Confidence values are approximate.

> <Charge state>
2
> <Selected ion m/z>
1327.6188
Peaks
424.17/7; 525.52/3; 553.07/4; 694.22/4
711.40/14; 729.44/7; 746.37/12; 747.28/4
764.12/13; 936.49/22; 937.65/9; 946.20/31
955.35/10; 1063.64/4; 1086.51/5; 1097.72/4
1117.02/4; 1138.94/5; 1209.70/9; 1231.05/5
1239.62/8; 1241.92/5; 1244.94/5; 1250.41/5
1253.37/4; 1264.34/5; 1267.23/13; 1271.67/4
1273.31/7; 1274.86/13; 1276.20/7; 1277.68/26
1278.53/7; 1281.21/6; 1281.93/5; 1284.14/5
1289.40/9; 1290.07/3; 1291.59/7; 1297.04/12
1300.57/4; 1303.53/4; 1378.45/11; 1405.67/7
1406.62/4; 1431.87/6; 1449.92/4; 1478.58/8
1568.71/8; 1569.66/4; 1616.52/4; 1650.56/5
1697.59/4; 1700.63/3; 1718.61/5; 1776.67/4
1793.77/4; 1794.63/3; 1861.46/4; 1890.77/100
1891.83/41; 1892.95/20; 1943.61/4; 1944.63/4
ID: MYQGGAGVPPGAYGAPEDGPAPGAGGAGPK
Confidence: 90%
Next best: none found
Elemental formula: C116H172N32O38S; Calculated mass: 2653.2231 Da; Error: -0.0 ppm; Explained intensity: 55%; Bond coverage: 7 of 29; Protein's organism: Ceratopteris richardii; Measured neutral mass: 2653.223 Da
Annotation:
711.40 → y9
936.49 → y12
1277.68 → y15
1405.67 → y17
1568.71 → y18
1793.77 → y21
1890.77 → y22
946.20 → y22^2
764.12 → b8
1086.51 → b12
1718.61 → b18
1776.67 → y21-NH3
746.37 → b8-H2O
1289.40 → b14-NH3
1700.63 → b18-H2O
937.65 → y12+i
1406.62 → y17+i
1569.66 → y18+i
1794.63 → y21+i
1891.83 → y22+i

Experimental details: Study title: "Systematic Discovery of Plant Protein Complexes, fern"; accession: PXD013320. Source species: Ceratopteris richardii. Sample conditions: run type: fraction series; material: frond extract; extract: native extract, size exclusion chromatography. For digestion, trypsin was used. MS instrument: Orbitrap Fusion. MS2 resolution: low (0.5 m/z tolerance).